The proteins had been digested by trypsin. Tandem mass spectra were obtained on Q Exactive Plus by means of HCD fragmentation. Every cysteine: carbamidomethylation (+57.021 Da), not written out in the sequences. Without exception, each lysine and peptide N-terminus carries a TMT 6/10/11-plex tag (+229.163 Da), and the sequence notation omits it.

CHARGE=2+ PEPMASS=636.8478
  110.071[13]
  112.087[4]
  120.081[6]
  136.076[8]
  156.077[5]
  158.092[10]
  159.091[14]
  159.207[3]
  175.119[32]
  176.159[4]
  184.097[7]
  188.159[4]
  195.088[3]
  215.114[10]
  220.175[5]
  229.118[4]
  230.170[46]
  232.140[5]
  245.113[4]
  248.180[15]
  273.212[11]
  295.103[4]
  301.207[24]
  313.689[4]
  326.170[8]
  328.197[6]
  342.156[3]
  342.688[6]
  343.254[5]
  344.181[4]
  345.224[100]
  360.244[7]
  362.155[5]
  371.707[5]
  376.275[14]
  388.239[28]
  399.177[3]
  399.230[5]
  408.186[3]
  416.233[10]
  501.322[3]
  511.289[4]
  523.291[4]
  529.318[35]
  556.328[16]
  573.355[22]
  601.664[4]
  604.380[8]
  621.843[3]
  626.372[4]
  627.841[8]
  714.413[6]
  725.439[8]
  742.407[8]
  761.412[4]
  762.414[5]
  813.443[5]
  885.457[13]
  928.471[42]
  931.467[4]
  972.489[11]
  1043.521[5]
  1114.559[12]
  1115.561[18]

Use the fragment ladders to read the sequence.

Charge 2+ and m/z 636.8478 put the neutral mass of the precursor at 1271.681 Da.

y ions in order from the C-terminus, measured from water plus a proton (19.018):
y1 175.119: +156.101 = R
y2 232.140: +57.021 = G
y3 345.224: +113.084 = L/I
y 885.457: +540.233 = an unread stretch
y 972.489: +87.032 = S
Last y ion to MH+: 300.20 = A with the terminal +229.16

b series | from N-terminus | start H+ (1.007):
b1 301.207: +300.200 = A with the terminal +229.16
b2 388.239: +87.032 = S
b4 556.328: +168.089 = perhaps A + P (order unknown)
b5 742.407: +186.079 = W
b6 813.443: +71.036 = A
b7 928.471: +115.028 = D
Last b -> MH+ - H2O (whole peptide): 326.21 = an unread stretch

Partial sequence: AS[168.089]WADLGR. Any L could be I.

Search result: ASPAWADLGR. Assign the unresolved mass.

The gap of 168.089 is PA, calculated 168.090.
Peptide mass: 1271.683 Da (calculated).

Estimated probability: 99%
Fragment matches:
R-NH3 immonium: 112.09
y1-NH3: 158.09
W immonium: 159.09
y1: 175.12
y2-NH3: 215.11
int DL: 229.12
whole tag: 230.17
y2: 232.14
a1: 273.21
b1: 301.21
y3-NH3: 328.20
y3: 345.22
a2: 360.24
b2: 388.24
b4: 556.33
p-H2O²⁺: 627.84
a5: 714.41
b5: 742.41
b6: 813.44
y8: 885.46
b7: 928.47
y9: 972.49